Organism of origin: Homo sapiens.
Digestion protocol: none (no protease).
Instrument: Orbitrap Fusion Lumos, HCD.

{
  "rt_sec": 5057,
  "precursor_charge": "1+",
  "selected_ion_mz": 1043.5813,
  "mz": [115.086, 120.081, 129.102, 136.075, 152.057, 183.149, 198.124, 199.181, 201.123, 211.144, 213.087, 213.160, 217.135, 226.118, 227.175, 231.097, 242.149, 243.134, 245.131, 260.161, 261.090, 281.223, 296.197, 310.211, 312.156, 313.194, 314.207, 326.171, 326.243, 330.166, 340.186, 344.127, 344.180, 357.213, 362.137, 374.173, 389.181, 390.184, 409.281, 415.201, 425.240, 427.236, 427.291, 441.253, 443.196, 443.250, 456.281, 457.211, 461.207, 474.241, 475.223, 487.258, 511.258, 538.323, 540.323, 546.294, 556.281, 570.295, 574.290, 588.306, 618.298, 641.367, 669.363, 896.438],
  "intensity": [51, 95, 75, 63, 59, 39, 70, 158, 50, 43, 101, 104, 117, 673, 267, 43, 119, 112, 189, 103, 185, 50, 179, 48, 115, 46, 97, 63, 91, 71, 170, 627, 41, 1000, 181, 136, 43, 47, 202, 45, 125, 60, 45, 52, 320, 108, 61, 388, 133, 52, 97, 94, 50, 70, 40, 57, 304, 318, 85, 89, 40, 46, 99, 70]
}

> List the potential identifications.
IIMETVPQL
Match probability: 99%

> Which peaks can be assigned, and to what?
199.181 -> a2; 227.175 -> b2; 242.149 -> y2-H2O; 260.161 -> y2; 312.156 -> int ETV-H2O; 330.166 -> int ETV; 344.127 -> int MET-H2O; 357.213 -> y3; 362.137 -> int MET; 374.173 -> int IME; 456.281 -> y4; 461.207 -> int METV; 475.223 -> int IMET; 487.258 -> b4; 570.295 -> b5-H2O; 588.306 -> b5; 669.363 -> b6-H2O

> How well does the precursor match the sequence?
Theory gives m/z 1043.5805; the error is then +0.7 ppm.

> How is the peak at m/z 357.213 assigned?
m/z 357.213: y3, the last 3 residues (PQL), charge 1+.

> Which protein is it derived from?
Dedicator of cytokinesis protein 7 (DOCK7, Q96N67), residues 1248 to 1256.

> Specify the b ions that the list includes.
b2, b4 and b5.